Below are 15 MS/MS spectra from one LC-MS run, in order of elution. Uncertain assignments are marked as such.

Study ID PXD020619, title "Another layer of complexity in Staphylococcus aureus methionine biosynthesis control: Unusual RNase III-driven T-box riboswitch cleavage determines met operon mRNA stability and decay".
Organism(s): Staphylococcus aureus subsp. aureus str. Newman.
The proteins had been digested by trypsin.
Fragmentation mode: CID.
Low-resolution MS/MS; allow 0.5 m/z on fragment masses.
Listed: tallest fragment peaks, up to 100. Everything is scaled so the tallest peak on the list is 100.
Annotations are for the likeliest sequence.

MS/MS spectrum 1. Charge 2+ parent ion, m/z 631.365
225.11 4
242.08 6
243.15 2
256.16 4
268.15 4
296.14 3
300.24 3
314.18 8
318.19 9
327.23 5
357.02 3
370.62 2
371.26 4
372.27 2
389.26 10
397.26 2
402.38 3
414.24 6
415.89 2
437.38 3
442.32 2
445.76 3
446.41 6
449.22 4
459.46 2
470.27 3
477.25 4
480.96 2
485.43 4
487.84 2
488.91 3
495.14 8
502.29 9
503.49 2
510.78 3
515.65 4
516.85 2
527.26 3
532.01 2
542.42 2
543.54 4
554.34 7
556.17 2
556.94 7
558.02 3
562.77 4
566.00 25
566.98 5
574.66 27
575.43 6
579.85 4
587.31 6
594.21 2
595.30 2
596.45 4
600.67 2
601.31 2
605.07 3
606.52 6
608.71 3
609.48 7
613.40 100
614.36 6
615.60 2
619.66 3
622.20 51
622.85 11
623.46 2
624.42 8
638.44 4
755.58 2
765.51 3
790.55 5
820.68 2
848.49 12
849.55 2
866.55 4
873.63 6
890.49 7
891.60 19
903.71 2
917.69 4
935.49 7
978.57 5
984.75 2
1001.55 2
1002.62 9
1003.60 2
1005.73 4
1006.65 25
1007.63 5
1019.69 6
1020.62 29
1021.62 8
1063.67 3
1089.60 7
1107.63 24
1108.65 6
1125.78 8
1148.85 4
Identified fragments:
  225.11 b2-17
  256.16 y2
  327.23 y3
  371.26 b3
  397.26 y4-17
  414.24 y4
  566.00 y10-18^2+
  574.66 y10^2+
  622.20 precursor-18^2+
  624.42 y6
  638.44 b5
  790.55 y7
  848.49 b7
  849.55 b7 isotope
  873.63 y8-18
  891.60 y8
  935.49 b8
  1002.62 y9-18
  1006.65 b9
  1007.63 b9 isotope
  1020.62 y9
  1021.62 y9 isotope
  1089.60 b10-18
  1107.63 b10
  1108.65 b10 isotope
Sequence: IQETR[Label:13C(6)15N(4)]PLSATK[Label:13C(6)15N(2)]
Confidence: 0.99
Neutral mass: 1260.715 Da

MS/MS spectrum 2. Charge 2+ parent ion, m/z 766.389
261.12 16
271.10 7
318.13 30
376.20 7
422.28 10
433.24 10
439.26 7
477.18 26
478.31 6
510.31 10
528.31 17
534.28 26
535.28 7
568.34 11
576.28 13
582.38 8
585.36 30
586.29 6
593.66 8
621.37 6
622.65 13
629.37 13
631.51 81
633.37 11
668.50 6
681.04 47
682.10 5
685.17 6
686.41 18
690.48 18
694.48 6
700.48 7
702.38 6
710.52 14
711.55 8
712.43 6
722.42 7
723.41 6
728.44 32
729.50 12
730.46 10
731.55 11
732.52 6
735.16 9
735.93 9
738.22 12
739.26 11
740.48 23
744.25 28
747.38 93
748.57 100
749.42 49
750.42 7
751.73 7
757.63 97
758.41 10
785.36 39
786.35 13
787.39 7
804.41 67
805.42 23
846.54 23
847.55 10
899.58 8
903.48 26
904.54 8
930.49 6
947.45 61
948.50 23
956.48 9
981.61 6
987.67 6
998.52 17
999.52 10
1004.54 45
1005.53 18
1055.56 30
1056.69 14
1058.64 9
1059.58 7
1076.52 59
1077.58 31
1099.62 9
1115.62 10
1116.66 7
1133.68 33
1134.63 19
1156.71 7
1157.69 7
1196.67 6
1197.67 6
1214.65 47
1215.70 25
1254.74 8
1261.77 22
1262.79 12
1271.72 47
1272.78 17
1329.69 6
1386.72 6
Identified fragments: nothing assigned
Sequence: no confident match
Neutral mass: 1530.763 Da

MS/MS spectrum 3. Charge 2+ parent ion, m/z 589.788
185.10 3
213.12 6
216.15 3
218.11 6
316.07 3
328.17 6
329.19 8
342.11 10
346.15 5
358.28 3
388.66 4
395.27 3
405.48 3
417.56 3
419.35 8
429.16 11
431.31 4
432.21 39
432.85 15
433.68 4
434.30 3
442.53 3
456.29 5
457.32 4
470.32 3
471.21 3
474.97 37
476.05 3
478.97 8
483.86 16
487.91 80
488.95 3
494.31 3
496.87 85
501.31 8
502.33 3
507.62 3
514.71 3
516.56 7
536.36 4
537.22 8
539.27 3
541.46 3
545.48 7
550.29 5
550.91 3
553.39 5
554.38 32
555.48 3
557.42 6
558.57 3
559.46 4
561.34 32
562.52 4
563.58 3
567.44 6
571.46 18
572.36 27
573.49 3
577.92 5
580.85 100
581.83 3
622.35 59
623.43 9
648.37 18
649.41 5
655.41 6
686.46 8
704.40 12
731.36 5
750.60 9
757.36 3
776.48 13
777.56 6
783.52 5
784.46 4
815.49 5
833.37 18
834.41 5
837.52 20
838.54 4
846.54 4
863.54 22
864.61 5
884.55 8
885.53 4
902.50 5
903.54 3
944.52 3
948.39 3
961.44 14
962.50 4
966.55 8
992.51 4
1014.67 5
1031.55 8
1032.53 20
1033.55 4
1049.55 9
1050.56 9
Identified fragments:
  185.10 a2
  213.12 b2
  218.11 y2
  329.19 y3-17
  342.11 b3
  346.15 y3
  419.35 y7^2+
  429.16 b4
  474.97 y8-18^2+
  483.86 y8^2+
  539.27 b5-18
  557.42 b5
  558.57 b5 isotope
  580.85 precursor-18^2+
  622.35 y5
  623.43 y5 isotope
  704.40 b6
  750.60 y6
  833.37 b7
  834.41 b7 isotope
  837.52 y7
  838.54 y7 isotope
  961.44 b8
  962.50 b8 isotope
  966.55 y8
  1032.53 b9
  1033.55 b9 isotope
Sequence: [Delta:H(2)C(2)]-ADESKFEQAK
Confidence: 0.75
Other candidates: something unlisted (0.25)
Neutral mass: 1177.561 Da

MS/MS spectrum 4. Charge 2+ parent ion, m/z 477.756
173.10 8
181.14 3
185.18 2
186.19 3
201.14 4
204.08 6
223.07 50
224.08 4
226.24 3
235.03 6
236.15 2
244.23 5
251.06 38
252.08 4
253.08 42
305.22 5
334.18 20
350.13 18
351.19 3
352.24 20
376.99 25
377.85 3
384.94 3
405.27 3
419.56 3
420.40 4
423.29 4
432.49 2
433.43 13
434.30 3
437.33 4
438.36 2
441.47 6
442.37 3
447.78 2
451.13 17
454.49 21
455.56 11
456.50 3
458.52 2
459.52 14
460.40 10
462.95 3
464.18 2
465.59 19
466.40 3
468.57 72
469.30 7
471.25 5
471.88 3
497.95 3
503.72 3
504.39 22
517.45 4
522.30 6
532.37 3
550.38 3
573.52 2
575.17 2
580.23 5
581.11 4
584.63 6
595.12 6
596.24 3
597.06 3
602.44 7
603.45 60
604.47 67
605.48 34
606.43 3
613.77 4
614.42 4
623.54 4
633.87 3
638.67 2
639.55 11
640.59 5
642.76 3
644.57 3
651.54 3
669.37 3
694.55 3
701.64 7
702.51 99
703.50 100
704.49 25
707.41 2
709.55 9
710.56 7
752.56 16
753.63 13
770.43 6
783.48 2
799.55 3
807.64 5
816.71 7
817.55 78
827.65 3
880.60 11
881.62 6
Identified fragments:
  185.18 y1
  253.08 b2 or y4^2+
  334.18 b3-18
  352.24 b3
  433.43 y3
  434.30 y3 isotope
  468.57 precursor-18^2+
  504.39 y4
  522.30 b5
  603.45 y5
  669.37 b6
  702.51 y6
  752.56 b7-18
  770.43 b7
  799.55 y7-18
  817.55 y7
Sequence: HDVVAFTR[Label:13C(6)15N(4)]
Confidence: 0.99
Neutral mass: 953.497 Da

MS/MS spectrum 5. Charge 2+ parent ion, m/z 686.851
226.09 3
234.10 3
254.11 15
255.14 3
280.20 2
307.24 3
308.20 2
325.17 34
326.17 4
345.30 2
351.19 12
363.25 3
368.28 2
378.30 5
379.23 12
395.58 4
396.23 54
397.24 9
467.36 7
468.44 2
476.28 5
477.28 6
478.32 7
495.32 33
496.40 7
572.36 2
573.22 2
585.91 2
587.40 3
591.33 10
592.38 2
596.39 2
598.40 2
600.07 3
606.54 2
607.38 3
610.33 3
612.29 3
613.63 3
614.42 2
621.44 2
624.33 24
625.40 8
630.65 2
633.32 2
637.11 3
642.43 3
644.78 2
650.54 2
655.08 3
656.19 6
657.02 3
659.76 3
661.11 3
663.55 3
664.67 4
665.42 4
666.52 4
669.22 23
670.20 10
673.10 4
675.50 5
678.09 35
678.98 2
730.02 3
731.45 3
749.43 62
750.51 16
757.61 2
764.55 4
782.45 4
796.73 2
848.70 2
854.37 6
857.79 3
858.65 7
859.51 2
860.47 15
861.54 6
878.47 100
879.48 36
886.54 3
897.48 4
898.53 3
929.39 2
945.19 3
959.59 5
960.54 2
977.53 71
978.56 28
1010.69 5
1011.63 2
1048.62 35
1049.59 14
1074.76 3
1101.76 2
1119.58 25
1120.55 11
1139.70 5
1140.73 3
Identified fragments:
  226.09 a2
  234.10 y2
  254.11 b2
  307.24 b3-18
  325.17 b3
  363.25 y3
  368.28 a4
  378.30 b4-18
  379.23 b4-17
  396.23 b4
  397.24 b4 isotope
  467.36 a5
  476.28 y4
  477.28 b5-18
  478.32 b5-17
  495.32 b5
  496.40 b5 isotope
  591.33 y5
  592.38 y5 isotope
  596.39 a6
  607.38 b6-17
  624.33 b6
  625.40 b6 isotope
  678.09 precursor-18^2+
  731.45 y7-18
  749.43 y7
  750.51 y7 isotope
  782.45 b8
  860.47 y8-18
  861.54 y8-18 isotope
  878.47 y8
  879.48 y8 isotope
  897.48 b9
  977.53 y9
  978.56 y9 isotope
  1010.69 b10
  1011.63 b10 isotope
  1048.62 y10
  1049.59 y10 isotope
  1119.58 y11
  1120.55 y11 isotope
  1139.70 b11
  1140.73 b11 isotope
Sequence: [Delta:H(2)C(2)]-LNAAVEGTDLESK
Confidence: 0.65
Other candidates: something unlisted (0.35)
Neutral mass: 1371.687 Da

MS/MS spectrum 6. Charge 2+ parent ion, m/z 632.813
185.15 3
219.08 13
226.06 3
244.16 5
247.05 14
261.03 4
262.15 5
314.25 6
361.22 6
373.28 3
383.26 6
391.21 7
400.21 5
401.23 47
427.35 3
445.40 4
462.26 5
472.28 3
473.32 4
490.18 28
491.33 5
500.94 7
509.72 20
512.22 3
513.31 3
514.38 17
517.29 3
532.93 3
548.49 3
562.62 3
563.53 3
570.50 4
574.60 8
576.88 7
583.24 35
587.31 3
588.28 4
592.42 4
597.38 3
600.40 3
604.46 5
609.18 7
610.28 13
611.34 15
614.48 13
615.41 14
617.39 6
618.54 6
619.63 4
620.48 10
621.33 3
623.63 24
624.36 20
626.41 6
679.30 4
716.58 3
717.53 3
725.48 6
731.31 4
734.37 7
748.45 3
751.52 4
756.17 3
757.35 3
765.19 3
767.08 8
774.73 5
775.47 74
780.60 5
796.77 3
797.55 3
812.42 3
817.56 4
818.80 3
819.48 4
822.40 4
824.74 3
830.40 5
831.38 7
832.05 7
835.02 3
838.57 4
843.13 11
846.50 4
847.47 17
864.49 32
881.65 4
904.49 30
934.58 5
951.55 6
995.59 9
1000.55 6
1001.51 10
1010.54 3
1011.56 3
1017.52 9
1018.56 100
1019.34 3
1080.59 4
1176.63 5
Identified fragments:
  185.15 y1
  219.08 a2
  247.05 b2
  314.25 y2
  361.22 b3
  383.26 y3-18
  401.23 y3
  462.26 a4
  472.28 b4-18
  473.32 b4-17
  490.18 b4
  491.33 b4 isotope
  509.72 y8^2+
  514.38 y4
  583.24 y9^2+
  610.28 y5-18
  611.34 y5-17
  623.63 precursor-18^2+
  734.37 b6-17
  751.52 b6
  775.47 y6
  846.50 b7-18
  847.47 b7-17
  864.49 b7
  904.49 y7
  934.58 b8-17
  951.55 b8
  1000.55 y8-18
  1001.51 y8-17
  1018.56 y8
  1080.59 b9
Sequence: VFNEFNISER[Label:13C(6)15N(4)]
Confidence: 0.99
Neutral mass: 1263.611 Da

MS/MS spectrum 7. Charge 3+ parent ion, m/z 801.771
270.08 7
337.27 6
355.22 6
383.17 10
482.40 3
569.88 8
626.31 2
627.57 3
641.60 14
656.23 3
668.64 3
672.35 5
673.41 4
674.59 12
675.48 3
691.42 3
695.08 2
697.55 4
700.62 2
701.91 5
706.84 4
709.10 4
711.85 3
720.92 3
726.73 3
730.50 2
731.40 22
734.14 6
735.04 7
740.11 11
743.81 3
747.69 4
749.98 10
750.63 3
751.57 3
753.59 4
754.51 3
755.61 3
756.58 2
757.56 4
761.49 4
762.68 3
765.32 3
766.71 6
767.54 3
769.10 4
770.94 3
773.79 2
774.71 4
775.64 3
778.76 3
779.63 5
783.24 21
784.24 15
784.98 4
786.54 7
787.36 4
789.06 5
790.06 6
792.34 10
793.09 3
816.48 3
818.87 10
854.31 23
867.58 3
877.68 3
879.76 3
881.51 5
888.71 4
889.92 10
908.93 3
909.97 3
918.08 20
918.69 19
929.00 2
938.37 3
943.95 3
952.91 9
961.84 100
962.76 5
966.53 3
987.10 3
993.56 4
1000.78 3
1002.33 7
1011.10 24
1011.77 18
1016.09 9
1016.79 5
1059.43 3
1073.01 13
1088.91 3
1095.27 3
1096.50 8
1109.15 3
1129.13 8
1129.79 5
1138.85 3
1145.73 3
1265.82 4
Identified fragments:
  270.08 b3
  383.17 b4
  482.40 b5
  569.88 y16^3+ or y10^2+
  626.31 b7
  641.60 y19^3+
  674.59 y20^3+
  731.40 y22^3+
  749.98 y14^2+
  818.87 y15^2+
  854.31 y16^2+
  889.92 y17^2+
  918.08 y18^2+
  961.84 y19^2+
  1011.10 y20^2+
  1016.09 b21^2+
  1073.01 b22^2+
  1096.50 y22^2+
  1129.13 b23^2+
  1138.85 y10
Sequence: [Delta:H(2)C(2)]-ADGLVSGAAHSTGDTVRPALQIIK
Confidence: 0.85
Other candidates: something unlisted (0.15)
Neutral mass: 2402.291 Da

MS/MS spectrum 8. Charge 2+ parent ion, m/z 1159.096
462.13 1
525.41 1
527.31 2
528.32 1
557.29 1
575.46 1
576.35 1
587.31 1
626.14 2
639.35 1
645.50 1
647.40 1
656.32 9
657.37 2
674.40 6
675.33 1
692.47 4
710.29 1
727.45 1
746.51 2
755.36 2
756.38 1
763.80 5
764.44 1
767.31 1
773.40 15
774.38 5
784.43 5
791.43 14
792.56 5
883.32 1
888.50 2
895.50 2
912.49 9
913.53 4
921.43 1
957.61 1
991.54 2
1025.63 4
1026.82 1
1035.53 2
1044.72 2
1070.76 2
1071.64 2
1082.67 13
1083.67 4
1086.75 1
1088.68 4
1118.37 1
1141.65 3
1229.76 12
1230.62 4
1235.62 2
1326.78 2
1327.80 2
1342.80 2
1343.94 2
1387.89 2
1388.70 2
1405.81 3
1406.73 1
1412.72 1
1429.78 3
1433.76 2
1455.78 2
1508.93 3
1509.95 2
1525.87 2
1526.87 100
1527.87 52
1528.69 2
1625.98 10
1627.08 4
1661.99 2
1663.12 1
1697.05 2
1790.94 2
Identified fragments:
  656.32 y7
  657.37 y7 isotope
  674.40 b7-18
  675.33 b7-18 isotope
  692.47 b7
  773.40 b8-18
  774.38 b8-18 isotope
  784.43 y8
  791.43 b8
  792.56 b8 isotope
  895.50 y9-17
  912.49 y9
  913.53 y9 isotope
  1025.63 y10
  1026.82 y10 isotope
  1082.67 y11
  1083.67 y11 isotope
  1088.68 b11
  1229.76 y12
  1230.62 y12 isotope
  1235.62 b12
  1342.80 y13
  1343.94 y13 isotope
  1405.81 b14
  1406.73 b14 isotope
  1429.78 y14
  1508.93 y15-18
  1509.95 y15-18 isotope
  1526.87 y15
  1527.87 y15 isotope
  1625.98 y16
  1627.08 y16 isotope
  1661.99 b16
  1663.12 b16 isotope
Sequence: TFVEGSAVPSLFGIQQGASGQAR[Label:13C(6)15N(4)]
Confidence: 0.99
Neutral mass: 2316.177 Da

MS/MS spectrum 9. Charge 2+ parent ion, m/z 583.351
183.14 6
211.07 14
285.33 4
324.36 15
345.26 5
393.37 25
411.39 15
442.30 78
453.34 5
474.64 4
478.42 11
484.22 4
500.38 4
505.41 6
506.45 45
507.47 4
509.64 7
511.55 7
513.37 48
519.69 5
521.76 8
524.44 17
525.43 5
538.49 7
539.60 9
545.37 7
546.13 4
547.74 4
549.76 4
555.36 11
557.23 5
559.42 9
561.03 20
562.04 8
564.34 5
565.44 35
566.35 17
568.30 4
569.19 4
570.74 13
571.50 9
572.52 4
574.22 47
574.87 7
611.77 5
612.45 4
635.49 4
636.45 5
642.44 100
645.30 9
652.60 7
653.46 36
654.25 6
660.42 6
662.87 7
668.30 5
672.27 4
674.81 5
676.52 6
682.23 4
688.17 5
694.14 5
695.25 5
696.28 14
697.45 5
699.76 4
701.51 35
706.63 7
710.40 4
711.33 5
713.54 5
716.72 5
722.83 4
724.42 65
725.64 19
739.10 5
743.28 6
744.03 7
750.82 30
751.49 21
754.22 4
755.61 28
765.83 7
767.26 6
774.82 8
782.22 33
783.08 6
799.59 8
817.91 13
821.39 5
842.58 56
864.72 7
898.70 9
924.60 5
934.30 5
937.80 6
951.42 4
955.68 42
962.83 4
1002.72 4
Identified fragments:
  183.14 a2
  324.36 b3
  345.26 y3
  393.37 b4-18
  411.39 b4
  442.30 y4
  478.42 y9^2+
  506.45 b5-18
  507.47 b5-18 isotope
  513.37 y5
  524.44 b5
  525.43 b5 isotope
  574.22 precursor-18^2+
  635.49 b6-18
  642.44 y6
  653.46 b6
  724.42 b7
  755.61 y7
  842.58 y8
  955.68 y9
Sequence: [Delta:H(2)C(2)]-AILSLEAPIGR
Confidence: 0.80
Other candidates: something unlisted (0.20)
Neutral mass: 1164.687 Da

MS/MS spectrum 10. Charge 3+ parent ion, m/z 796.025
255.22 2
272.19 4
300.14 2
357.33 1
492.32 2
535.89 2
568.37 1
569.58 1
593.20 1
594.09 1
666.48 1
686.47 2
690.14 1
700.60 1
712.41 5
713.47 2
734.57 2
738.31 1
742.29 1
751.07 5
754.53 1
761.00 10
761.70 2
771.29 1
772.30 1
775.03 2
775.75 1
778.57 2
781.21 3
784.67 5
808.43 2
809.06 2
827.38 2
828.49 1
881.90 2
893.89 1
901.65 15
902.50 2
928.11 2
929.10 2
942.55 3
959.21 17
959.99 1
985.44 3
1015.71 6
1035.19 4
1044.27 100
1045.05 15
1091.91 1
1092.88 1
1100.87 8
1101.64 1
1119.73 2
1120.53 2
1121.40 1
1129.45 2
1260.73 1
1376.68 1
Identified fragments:
  272.19 a2
  300.14 b2
  712.41 y6
  713.47 y6 isotope
  751.07 y13^2+
  808.43 y14^2+
  827.38 y7
  828.49 y7 isotope
  901.65 y15^2+
  942.55 y8
  959.21 y16^2+
  1035.19 y18-18^2+
  1044.27 y18^2+
  1100.87 y19^2+
Sequence: WLGLDWDESVDKDN[Deamidated]GYGPYR
Confidence: 0.95
Neutral mass: 2385.053 Da

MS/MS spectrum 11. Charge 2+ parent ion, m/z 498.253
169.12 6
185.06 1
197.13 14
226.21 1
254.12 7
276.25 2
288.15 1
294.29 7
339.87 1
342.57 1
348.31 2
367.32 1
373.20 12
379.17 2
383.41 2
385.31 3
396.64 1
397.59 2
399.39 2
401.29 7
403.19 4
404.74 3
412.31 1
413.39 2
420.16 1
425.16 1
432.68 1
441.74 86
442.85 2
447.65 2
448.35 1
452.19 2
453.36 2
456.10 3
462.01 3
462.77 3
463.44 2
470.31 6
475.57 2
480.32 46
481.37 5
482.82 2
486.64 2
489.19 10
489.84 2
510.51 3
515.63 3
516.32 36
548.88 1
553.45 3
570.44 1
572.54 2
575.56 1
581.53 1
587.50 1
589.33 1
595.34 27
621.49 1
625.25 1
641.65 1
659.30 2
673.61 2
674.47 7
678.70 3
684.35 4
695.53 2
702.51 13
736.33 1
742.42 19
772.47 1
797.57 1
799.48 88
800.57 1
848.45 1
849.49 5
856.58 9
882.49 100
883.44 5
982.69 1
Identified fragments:
  169.12 a2
  197.13 b2
  254.12 b3
  294.29 y2
  373.20 a4
  401.29 b4
  480.32 y3
  481.37 y3 isotope
  489.19 precursor-18^2+
  516.32 b5
  595.34 y4
  674.47 a6
  684.35 b6-18
  702.51 b6
  742.42 y5
  799.48 y6
  800.57 y6 isotope
  849.49 b7
  856.58 y7
Sequence: [Delta:H(2)C(2)]-LGGFDWFK
Confidence: 0.75
Other candidates: something unlisted (0.25)
Neutral mass: 994.491 Da

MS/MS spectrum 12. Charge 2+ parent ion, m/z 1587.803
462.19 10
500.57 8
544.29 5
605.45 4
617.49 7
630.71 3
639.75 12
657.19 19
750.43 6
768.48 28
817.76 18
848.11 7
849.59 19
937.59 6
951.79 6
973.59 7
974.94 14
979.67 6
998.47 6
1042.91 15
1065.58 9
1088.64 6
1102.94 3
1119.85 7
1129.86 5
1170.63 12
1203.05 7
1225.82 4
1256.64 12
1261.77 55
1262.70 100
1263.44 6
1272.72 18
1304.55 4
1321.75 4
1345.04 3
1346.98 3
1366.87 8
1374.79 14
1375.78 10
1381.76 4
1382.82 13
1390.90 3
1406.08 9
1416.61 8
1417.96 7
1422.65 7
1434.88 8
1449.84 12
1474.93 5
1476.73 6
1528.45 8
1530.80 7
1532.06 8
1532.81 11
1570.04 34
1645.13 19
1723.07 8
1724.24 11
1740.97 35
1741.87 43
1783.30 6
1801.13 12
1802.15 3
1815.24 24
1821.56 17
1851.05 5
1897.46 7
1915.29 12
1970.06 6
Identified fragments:
  462.19 b4
  500.57 y4
  750.43 y6
  1065.58 y9
  1119.85 b10
  1261.77 y11
  1304.55 b12-17
  1374.79 y12
  1375.78 y12 isotope
  1416.61 b13-18
  1434.88 b13
  1645.13 b15
  1723.07 y16-18
  1740.97 y16
  1741.87 y16 isotope
  1801.13 b17
  1802.15 b17 isotope
Sequence: [Carbamidomethyl]-GYALAEQNNTSDLPIGVIPVDSLYSPVER
Confidence: 0.35
Other candidates: something unlisted (0.65)
Neutral mass: 3173.591 Da

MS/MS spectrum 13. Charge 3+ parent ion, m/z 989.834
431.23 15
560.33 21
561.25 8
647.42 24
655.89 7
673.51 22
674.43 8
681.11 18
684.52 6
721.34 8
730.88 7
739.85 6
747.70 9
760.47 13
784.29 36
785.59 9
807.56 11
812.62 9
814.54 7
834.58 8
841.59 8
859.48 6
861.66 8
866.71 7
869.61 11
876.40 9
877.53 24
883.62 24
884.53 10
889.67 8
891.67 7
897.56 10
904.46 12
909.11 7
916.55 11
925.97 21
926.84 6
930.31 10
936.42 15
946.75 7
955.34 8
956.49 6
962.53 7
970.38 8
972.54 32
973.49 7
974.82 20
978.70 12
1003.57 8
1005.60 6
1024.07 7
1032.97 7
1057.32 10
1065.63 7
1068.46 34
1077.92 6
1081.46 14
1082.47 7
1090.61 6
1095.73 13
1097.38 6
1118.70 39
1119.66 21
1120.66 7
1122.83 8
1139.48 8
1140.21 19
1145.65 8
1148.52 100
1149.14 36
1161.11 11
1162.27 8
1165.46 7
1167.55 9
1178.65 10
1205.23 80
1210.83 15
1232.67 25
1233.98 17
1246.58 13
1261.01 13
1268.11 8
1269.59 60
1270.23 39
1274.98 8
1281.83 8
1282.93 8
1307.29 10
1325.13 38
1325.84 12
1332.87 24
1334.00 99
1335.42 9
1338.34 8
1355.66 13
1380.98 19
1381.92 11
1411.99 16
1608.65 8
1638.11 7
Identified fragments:
  431.23 b3
  560.33 b4
  561.25 b4 isotope
  673.51 b5
  674.43 b5 isotope
  681.11 y12^2+
  807.56 y7
  861.66 y15^2+
  904.46 b7
  916.55 b15-18^2+ or y16-18^2+
  1068.46 y19^2+
  1081.46 b18^2+
  1090.61 a9
  1118.70 y10
  1119.66 y10 isotope
  1148.52 y20^2+
  1232.67 y11
  1246.58 b10
  1269.59 y22^2+
  1380.98 y24-18^2+
Sequence: [Delta:H(2)C(2)]-YLQEIC[Carbamidomethyl]AVDQDFVKNPDVTVEAFLK
Confidence: 0.90
Neutral mass: 2966.480 Da

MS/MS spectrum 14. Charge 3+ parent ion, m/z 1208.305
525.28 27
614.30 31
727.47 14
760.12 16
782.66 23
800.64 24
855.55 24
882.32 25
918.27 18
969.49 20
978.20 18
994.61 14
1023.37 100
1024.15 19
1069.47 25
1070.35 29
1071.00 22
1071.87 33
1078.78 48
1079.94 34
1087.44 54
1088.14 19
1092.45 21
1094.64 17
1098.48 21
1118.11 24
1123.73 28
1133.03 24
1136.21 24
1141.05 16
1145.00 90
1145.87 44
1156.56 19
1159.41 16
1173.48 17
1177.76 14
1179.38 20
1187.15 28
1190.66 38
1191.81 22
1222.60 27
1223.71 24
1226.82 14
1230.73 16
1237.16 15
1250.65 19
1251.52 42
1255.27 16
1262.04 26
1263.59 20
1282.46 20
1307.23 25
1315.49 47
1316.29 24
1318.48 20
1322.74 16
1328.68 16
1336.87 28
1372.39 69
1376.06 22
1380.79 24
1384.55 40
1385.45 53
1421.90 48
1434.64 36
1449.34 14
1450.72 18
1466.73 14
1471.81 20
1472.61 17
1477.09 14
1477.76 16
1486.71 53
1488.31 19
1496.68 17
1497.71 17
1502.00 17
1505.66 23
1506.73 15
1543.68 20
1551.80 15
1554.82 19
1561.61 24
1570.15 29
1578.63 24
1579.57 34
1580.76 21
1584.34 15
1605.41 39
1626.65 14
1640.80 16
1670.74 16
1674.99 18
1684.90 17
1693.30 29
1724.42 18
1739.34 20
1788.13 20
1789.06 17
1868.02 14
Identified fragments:
  614.30 y5
  727.47 y6
  800.64 y13^2+
  969.49 y8
  994.61 b10
  1023.37 y17^2+
  1087.44 y18^2+
  1098.48 y9
  1123.73 b11
  1145.00 y19^2+
  1222.60 b12
  1223.71 b12 isotope
  1250.65 y21^2+
  1315.49 y22^2+
  1384.55 b25^2+
  1450.72 b14
  1471.81 y12
  1472.61 y12 isotope
  1505.66 b27^2+
  1578.63 y27^2+ or b15
  1674.99 b30^2+
Sequence: [Delta:H(2)C(2)]-GGVDLANEVLEVIDQPNSFKPLYELELPLEQK
Confidence: 0.45
Other candidates: something unlisted (0.55)
Neutral mass: 3621.893 Da

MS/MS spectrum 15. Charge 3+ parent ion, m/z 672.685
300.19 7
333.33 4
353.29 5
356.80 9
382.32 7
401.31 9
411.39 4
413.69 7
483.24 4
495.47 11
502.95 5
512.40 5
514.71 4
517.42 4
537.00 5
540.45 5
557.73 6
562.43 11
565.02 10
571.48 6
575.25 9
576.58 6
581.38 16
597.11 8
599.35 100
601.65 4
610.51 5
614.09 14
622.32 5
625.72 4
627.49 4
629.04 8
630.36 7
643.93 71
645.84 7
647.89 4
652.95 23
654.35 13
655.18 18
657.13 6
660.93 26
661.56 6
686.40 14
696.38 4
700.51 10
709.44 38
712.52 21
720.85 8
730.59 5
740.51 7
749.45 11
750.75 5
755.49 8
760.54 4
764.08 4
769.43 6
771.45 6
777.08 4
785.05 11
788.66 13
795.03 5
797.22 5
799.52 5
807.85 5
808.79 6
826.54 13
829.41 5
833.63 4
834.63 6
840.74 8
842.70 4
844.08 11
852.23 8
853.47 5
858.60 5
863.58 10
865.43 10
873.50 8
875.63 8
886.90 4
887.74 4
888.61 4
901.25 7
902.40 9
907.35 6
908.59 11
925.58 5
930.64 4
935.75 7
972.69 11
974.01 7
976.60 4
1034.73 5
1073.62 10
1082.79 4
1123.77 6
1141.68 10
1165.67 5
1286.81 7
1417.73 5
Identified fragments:
  356.80 y6^2+
  382.32 b3
  401.31 y3
  495.47 b4
  562.43 b10-18^2+
  581.38 y5-18
  599.35 y5
  643.93 b11-18^2+
  652.95 b11^2+
  700.51 b12-18^2+
  709.44 b12^2+
  712.52 y6
  755.49 b6
  826.54 b7
  875.63 y7
  925.58 b8
  976.60 y8
  1073.62 y9-18
  1141.68 b10
  1417.73 b12
Sequence: [Delta:H(2)C(2)]-ILELMEAVDTYIPTPER
Confidence: 0.85
Other candidates: something unlisted (0.15)
Neutral mass: 2015.033 Da